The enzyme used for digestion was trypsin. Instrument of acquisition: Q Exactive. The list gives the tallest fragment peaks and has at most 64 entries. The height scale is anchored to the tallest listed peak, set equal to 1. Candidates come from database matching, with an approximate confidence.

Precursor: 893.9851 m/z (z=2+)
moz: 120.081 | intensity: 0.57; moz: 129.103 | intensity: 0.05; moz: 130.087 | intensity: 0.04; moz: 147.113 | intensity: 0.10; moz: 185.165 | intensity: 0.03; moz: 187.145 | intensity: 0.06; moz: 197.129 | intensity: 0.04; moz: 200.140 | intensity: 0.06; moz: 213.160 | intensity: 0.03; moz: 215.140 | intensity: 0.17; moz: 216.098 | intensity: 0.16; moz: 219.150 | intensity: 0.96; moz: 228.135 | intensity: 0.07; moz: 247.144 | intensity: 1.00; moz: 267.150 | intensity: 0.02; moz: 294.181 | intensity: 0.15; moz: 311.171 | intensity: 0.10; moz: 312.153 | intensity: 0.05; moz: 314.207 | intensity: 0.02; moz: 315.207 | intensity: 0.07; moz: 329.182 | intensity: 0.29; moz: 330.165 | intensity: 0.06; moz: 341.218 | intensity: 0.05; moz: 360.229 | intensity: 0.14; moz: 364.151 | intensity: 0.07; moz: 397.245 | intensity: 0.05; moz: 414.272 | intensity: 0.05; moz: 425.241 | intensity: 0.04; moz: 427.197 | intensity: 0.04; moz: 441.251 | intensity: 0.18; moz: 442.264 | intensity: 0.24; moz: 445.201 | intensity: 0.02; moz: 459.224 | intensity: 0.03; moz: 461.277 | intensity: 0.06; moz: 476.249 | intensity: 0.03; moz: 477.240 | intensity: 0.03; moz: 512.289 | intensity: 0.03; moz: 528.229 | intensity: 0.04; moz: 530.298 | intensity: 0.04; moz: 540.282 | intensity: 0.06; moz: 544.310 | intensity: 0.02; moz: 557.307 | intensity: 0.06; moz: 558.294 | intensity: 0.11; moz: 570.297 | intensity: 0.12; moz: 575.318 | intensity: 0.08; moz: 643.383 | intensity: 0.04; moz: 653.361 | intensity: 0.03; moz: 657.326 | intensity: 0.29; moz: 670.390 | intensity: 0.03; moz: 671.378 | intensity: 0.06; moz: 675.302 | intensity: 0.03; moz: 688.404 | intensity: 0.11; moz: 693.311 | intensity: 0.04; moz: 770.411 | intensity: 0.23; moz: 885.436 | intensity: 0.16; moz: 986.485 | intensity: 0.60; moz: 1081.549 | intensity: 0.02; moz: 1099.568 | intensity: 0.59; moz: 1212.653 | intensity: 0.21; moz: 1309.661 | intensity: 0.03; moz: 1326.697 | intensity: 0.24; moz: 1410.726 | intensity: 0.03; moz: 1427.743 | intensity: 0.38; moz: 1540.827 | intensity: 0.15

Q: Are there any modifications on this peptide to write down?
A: No modification to report.

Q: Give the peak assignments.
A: 147.113 y1 +K | 294.181 y2 +F | 441.251 y3 +F | 570.297 y4 +E | 657.326 y5 +S | 770.411 y6 +I | 885.436 y7 +D | 986.485 y8 +T | 1099.568 y9 +I | 1212.653 y10 +L | 1326.697 y11 +N | 1427.743 y12 +T | 1540.827 y13 +I | 247.144 b2 +FV | 360.229 b3 +I | 461.277 b4 +T | 575.318 b5 +N | 688.404 b6 +L | 129.103 y1-H2O | 130.087 y1-NH3 | 1081.549 y9-H2O | 1309.661 y11-NH3 | 1410.726 y12-NH3 | 557.307 b5-H2O | 558.294 b5-NH3 | 670.390 b6-H2O | 671.378 b6-NH3 | 219.150 a2 | 185.165 internal VI-CO | 187.145 internal IT-CO | 197.129 internal IT-H2O | 200.140 internal NL-CO | 213.160 internal VI | 215.140 internal IT | 216.098 internal TN | 228.135 internal NL | 311.171 internal ITN-H2O | 312.153 internal ITD-H2O | 314.207 internal VIT | 329.182 internal ITN | 330.165 internal ITD | 341.218 internal NLI | 364.151 internal SEF | 442.264 internal ITNL | 120.081 immonium F

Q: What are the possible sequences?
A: FVITNLITDISEFFK
Certainty: firm

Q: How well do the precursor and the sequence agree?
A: The m/z calculates to 893.9849, so the error is +0.2 ppm.

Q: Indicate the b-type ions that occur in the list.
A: b2, b3, b4, b5 and b6.